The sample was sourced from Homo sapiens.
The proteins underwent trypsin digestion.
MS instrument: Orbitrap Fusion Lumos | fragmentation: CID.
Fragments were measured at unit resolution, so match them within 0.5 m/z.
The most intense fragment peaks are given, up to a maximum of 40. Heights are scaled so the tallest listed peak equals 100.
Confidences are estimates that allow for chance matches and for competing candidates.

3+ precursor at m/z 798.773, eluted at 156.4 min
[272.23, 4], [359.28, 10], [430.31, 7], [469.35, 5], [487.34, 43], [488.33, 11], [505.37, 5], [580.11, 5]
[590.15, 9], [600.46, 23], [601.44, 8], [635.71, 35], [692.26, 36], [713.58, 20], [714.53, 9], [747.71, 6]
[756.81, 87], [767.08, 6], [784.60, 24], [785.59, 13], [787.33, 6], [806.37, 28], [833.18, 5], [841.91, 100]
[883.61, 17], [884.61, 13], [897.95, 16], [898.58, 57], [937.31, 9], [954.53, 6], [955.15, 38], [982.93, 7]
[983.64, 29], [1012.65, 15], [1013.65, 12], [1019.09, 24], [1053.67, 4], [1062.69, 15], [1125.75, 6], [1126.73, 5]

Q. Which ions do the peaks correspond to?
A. {"y2": 272.23, "y3": 359.28, "y4": 430.31, "y5": 487.34, "y6": 600.46, "y7": 713.58, "y8": 784.60, "y9": 883.61, "y10": 1012.65, "y11": 1125.75, "b9++": 635.71, "b10++": 692.26, "b11++": 756.81, "b13++": 841.91, "b14++": 897.95, "b15++": 954.53, "y5-H2O": 469.35, "b12++ or y15-H2O++": 806.37, "y5 isotope": 488.33, "y6 isotope": 601.44, "y7 isotope": 714.53, "y8 isotope": 785.59, "y10 isotope": 1013.65, "y11 isotope": 1126.73}

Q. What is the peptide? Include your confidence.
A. [+229.1629]-LLHTADTC[+57.0215]QLEVALIGASPR (0.99)

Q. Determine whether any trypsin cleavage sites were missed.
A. Count: 0.

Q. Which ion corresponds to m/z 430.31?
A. At m/z 430.31 the ion is y4, which denotes the last 4 residues (ASPR), charge 1+.

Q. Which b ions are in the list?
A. b9, b10, b11, b13, b14 and b15.